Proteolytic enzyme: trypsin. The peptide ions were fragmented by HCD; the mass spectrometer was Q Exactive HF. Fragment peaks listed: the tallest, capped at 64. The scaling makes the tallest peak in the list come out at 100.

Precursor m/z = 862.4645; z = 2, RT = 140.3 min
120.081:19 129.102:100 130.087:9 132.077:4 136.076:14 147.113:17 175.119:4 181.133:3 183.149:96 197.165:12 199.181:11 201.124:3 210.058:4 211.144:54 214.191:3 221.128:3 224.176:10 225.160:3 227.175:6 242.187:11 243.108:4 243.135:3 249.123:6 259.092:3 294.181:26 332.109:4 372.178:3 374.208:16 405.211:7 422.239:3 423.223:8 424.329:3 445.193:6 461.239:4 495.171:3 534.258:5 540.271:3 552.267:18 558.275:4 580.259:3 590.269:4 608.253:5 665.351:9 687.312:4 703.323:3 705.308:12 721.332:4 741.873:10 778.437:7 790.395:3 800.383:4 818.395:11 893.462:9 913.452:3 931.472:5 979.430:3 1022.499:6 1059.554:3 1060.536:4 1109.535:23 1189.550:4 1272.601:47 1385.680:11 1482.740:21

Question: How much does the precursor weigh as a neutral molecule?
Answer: The value is 1722.914 Da, the product of (m/z − 1.00728) and 2.

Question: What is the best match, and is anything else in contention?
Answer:
#1 KLPIYSEDLIEEFK (0.99)

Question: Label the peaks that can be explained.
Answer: 147.113 y1 | 294.181 y2 | 423.223 y3 | 552.267 y4 | 665.351 y5 | 778.437 y6 | 893.462 y7 | 1022.499 y8 | 1109.535 y9 | 1272.601 y10 | 1385.680 y11 | 1482.740 y12 | 741.873 y12++ | 242.187 b2 | 129.102 y1-H2O | 130.087 y1-NH3 | 405.211 y3-H2O | 534.258 y4-H2O | 224.176 b2-H2O | 225.160 b2-NH3 | 214.191 a2 | 183.149 int. LP-CO | 199.181 int. LI-CO | 211.144 int. LP | 227.175 int. LI | 243.135 int. IE | 259.092 int. EE | 332.109 int. SED | 372.178 int. IEE | 374.208 int. PIY | 445.193 int. SEDL | 461.239 int. PIYS | 495.171 int. YSED | 705.308 int. PIYSED | 120.081 imm F | 136.076 imm Y

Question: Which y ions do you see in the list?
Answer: y1, y2, y3, y4, y5, y6, y7, y8, y9, y10, y11 and y12.